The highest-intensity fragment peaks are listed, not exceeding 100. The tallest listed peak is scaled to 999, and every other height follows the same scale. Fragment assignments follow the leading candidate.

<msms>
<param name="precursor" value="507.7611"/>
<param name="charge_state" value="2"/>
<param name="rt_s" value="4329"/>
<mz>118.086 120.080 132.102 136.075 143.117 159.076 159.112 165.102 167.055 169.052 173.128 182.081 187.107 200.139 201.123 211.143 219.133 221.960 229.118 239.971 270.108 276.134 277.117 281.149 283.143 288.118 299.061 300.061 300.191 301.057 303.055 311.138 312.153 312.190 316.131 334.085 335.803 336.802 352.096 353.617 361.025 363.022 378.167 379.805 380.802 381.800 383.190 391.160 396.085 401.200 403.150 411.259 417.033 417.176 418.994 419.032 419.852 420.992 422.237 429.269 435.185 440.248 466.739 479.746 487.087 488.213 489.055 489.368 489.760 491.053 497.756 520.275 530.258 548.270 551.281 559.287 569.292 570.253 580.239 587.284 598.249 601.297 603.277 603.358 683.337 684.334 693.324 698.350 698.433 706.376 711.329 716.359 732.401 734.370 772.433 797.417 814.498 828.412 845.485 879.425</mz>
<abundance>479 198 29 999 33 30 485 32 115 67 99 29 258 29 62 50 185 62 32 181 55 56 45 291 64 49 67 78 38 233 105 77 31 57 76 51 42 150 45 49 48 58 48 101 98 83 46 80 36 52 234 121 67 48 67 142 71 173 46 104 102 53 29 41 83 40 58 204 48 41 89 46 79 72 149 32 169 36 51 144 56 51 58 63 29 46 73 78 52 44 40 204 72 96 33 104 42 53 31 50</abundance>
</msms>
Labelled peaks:
118.086	y1
281.149	y2
828.412	y7
187.107	b2
300.191	b3
734.370	b7
440.248	b5-H2O
569.292	b6-H2O
716.359	b7-H2O
879.425	b8-H2O
159.112	a2
706.376	a7
270.108	internal-GTE-H2O
288.118	internal-GTE
378.167	internal-TEF
401.200	internal-IGTE
435.185	internal-GTEF
120.080	F immonium
136.075	Y immonium
Top hit: SVIGTEFYV (highly likely, 95%)
PTMs: none
Molecular formula: C48H71N9O15
Protein's organism: Homo sapiens
Precursor neutral mass: 1013.508 Da

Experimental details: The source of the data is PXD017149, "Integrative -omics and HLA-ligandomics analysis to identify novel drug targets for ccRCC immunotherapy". Derived from Homo sapiens. The sample: material: tumor tissue; clinical group: clear cell renal cell carcinoma; extract: HLA class I peptides (W6/32 immunoprecipitation). Digestion protocol: none (no protease). Setup: LTQ Orbitrap, HCD.